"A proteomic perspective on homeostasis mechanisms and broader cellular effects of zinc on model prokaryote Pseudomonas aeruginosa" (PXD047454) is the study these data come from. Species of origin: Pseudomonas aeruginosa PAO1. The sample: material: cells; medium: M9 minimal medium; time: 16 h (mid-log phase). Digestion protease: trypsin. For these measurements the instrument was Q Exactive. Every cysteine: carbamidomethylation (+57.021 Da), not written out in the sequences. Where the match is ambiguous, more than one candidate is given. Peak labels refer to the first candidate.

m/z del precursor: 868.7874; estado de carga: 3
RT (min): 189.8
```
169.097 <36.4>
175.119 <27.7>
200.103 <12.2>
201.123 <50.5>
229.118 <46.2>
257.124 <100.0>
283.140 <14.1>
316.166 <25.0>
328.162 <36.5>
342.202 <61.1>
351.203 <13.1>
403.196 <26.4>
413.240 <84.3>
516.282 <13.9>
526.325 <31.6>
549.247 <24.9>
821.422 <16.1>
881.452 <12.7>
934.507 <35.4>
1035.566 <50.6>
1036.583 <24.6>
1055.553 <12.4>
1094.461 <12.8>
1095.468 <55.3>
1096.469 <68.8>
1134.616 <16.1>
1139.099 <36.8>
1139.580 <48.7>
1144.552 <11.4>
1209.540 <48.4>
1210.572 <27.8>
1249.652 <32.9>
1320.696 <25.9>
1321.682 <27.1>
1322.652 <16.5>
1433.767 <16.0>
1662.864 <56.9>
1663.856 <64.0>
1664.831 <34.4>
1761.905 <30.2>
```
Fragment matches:
| m/z | ion |
|---|---|
| 257.124 | b_3 |
| 1663.856 | y_16 13C |
| 1662.864 | y_16 |
| 1035.566 | y_9 |
| 1139.099 | y_22++ |
| 328.162 | b_4 |
| 934.507 | y_8 |
| 1249.652 | y_11 |
| 1761.905 | y_17 |
| 175.119 | y_1 |
| 403.196 | int. PAFS |
| 1320.696 | y_12 |
| 316.166 | int. PAF |
| 821.422 | y_7 |
| 1134.616 | y_10 |
| 1433.767 | y_13 |
| 516.282 | int. PAFSL |
| 881.452 | y_17++ |
Matches:
1. GAQAPAFSLVGGDLADVTLENFAGKR | 90%
Mods: none; Monoisotopic mass: 2603.3344 Da; Bond coverage: 12 of 25; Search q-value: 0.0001; Protein match: Thiol peroxidase (tpx, P57668); Location: 21-46; Measured neutral mass: 2603.340 Da; Residues the ladder does not order: G1-Q3, P5-L9, G11-D13, E20-K25